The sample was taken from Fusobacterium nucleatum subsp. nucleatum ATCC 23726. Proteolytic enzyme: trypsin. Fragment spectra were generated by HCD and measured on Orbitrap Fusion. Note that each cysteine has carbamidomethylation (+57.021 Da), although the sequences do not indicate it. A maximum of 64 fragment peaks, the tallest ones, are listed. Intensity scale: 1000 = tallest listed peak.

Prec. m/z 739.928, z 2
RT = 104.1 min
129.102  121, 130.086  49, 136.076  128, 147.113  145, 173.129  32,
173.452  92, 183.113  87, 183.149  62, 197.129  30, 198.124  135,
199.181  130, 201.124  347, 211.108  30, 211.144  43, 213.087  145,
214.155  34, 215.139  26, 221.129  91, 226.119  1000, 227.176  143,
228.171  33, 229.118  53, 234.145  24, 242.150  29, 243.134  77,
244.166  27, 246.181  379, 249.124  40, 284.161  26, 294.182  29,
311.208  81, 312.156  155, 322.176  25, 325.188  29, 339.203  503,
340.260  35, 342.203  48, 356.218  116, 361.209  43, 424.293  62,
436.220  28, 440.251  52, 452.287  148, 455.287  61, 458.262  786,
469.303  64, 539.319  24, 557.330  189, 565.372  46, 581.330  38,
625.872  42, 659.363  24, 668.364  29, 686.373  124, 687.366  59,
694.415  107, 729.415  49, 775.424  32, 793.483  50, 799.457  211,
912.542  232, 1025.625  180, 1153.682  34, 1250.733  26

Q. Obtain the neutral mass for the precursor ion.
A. The value is 1477.841 Da, the product of (m/z − 1.00728) and 2.

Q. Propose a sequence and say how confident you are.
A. EVPQIILEVPDVK (99%)

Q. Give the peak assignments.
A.
  226.12 internal PQ
  458.26 y4
  339.20 internal PQI
  246.18 y2
  201.12 a2
  912.54 y8
  799.46 y7
  557.33 y5
  1025.63 y9
  312.16 internal VPD
  452.29 internal PQII
  213.09 internal PD
  147.11 y1
  227.18 internal II
  198.12 internal PQ-CO
  199.18 internal II-CO
  686.37 y6
  129.10 y1-H2O
  356.22 internal ILE
  694.42 internal PQIILE
  243.13 internal LE
  469.30 internal IILE
  455.29 internal ILEV
  229.12 b2
  440.25 y4-H2O
  793.48 b7
  130.09 y1-NH3
  342.20 internal LEV
  565.37 internal PQIIL
  361.21 y3
  625.87 y11(2+)
  340.26 internal IIL
  214.16 internal QI-CO
  1153.68 y10
  228.17 y2-H2O
  211.11 b2-H2O
  197.13 internal VP
  325.19 internal VPQ
  668.36 y6-H2O
  242.15 internal QI
  436.22 b4-H2O
  215.14 internal LE-CO
  1250.73 y11
  539.32 y5-H2O

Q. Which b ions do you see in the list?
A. b2 and b7.

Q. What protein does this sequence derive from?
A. Uncharacterized protein (HMPREF0397_0383, D5RAZ8), residues 263 to 275.